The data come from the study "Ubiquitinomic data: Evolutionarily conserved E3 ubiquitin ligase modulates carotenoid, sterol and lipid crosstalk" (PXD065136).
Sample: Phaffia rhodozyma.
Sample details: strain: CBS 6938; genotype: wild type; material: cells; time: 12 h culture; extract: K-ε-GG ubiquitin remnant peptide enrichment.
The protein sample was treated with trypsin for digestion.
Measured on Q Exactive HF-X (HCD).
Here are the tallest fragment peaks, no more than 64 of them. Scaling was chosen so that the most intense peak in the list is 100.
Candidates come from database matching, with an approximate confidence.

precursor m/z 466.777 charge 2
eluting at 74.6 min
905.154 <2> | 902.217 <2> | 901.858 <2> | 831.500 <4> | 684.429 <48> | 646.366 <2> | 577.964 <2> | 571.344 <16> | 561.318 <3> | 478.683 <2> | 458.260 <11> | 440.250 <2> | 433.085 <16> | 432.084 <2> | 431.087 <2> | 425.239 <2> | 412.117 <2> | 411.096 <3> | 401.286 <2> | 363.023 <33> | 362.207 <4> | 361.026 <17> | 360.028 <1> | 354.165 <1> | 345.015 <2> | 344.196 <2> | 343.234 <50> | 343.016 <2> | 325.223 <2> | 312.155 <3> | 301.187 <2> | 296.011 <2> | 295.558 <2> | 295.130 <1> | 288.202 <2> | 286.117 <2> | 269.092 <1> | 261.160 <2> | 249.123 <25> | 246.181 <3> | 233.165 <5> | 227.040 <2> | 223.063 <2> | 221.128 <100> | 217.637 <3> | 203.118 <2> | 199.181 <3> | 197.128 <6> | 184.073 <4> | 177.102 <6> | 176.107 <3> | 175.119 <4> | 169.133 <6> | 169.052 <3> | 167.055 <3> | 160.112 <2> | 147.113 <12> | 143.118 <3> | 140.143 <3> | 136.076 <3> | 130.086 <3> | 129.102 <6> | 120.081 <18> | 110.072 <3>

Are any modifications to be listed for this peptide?
No, none.

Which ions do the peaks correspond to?
147.11 (y1+); 246.18 (y2+); 343.23 (y3+); 458.26 (y4+); 571.34 (y5+); 684.43 (y6+); 831.50 (y7+); 249.12 (b2+); 362.21 (b3+); 129.10 (y1-H2O+); 130.09 (y1-NH3+); 325.22 (y3-H2O+); 440.25 (y4-H2O+); 344.20 (b3-H2O+); 221.13 (a2+); 169.13 (internal-PV-CO); 197.13 (internal-PV); 233.17 (internal-FL-CO); 261.16 (internal-FL); 312.16 (internal-DPV); 425.24 (internal-IDPV); 120.08 (imm(F))

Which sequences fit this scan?
TFLIDPVK (99%)

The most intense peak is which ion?
m/z 221.128 represents a2+, namely the first 2 residues (TF), charge 1+, minus CO.